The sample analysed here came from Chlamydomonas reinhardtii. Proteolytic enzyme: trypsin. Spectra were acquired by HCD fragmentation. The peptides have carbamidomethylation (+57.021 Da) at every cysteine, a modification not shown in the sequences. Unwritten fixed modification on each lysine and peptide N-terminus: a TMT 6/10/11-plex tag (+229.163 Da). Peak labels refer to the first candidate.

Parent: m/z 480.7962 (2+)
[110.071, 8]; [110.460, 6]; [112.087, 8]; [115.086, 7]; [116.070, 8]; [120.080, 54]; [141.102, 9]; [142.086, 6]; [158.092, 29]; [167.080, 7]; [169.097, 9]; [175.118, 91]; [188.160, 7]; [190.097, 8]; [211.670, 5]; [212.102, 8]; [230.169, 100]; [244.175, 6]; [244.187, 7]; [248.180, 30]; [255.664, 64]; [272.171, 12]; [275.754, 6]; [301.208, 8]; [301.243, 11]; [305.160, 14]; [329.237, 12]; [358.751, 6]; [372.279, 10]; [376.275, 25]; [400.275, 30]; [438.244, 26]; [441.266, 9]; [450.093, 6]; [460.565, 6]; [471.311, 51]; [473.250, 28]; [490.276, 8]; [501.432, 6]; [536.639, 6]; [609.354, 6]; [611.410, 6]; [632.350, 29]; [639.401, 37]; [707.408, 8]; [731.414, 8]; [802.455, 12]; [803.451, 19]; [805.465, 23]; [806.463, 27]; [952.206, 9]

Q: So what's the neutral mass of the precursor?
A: 959.578 Da, found by subtracting 1.00728 from the m/z and multiplying the difference by 2.

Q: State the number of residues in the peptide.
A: The peptide has 7 residues.

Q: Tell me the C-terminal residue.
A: R (arginine).

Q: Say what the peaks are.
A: Imm-R-17 (112.087), Imm-F (120.080), AP-28 internal (141.102), y1-17 (158.092), AP internal (169.097), y1 (175.118), whole tag (230.169), a1 (301.243), y2-17 (305.160), b1 (329.237), a2 (372.279), b2 (400.275), b3 (471.311), y4-17 (473.250), y4 (490.276), a5 (611.410), y6 (632.350), b5 (639.401)

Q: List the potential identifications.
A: VAAPAFR (0.95)

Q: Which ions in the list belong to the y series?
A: y1, y4 and y6.

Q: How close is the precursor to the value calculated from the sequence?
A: The m/z calculates to 480.7950, so the error is +2.4 ppm.

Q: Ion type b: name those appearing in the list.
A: b1, b2, b3 and b5.

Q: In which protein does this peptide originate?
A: Cilia- and flagella-associated protein 70 (CFAP70, A8ITV9), residues 257 to 263; it is shared, with other genes numbering 2.